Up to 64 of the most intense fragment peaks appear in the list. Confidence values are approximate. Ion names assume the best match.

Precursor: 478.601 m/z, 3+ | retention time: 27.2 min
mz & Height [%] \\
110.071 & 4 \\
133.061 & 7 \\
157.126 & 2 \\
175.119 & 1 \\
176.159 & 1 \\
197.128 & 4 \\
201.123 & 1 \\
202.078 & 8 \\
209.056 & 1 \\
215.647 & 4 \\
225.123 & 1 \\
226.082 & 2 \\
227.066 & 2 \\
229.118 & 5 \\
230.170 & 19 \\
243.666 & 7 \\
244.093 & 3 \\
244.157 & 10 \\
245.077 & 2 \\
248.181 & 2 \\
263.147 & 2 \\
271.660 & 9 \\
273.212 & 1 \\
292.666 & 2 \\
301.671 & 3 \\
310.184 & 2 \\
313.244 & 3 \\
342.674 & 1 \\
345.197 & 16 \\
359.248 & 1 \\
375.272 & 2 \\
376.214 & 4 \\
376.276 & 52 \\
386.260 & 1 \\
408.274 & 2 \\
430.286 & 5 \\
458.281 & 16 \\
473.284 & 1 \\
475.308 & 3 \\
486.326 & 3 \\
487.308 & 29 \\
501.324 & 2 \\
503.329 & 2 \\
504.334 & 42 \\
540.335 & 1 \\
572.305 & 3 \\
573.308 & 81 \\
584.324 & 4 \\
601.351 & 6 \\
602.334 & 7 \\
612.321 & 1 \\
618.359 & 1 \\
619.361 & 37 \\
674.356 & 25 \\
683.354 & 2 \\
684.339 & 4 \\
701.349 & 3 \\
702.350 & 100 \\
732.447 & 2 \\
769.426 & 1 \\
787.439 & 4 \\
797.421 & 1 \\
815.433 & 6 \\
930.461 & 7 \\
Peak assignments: 376.276 = y1, 504.334 = y2, 619.361 = y3, 310.184 = y3 2+, 732.447 = y4, 345.197 = b1, 458.281 = b2, 573.308 = b3, 702.350 = b4, 815.433 = b5, 930.461 = b6, 359.248 = y1-NH3, 486.326 = y2-H2O, 487.308 = y2-NH3, 244.157 = y2-NH3 2+, 601.351 = y3-H2O, 602.334 = y3-NH3, 301.671 = y3-NH3 2+, 684.339 = b4-H2O, 797.421 = b5-H2O, 430.286 = a2, 674.356 = a4, 787.439 = a5, 201.123 = int(ID-CO), 227.066 = int(DE-H2O), 229.118 = int(ID), 244.093 = int(DQ), 245.077 = int(DE), 230.170 = intact tag
Proposed peptide: [TMT6plex]-DIDELDQK[TMT6plex]
Reliability: firm, 99%
Mods: a TMT 6/10/11-plex tag on the N-terminus and a TMT 6/10/11-plex tag on K8; Formula: C56[13C]8H106N12[15N]2O22; Calculated mass: 1432.7815 Da; Share of listed intensity explained: 84%; Bonds covered: 7 of 7; Observed mass: 1432.781 Da; Order not shown by the fragments: none

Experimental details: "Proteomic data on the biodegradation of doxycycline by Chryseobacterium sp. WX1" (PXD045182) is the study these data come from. Species: Chryseobacterium sp. P567. Experimental condition: strain: WX1; material: cells; time: 24 h; medium: doxycycline degradation medium. The digest was prepared with trypsin. Precursors were fragmented using HCD; instrument: Orbitrap Exploris 480.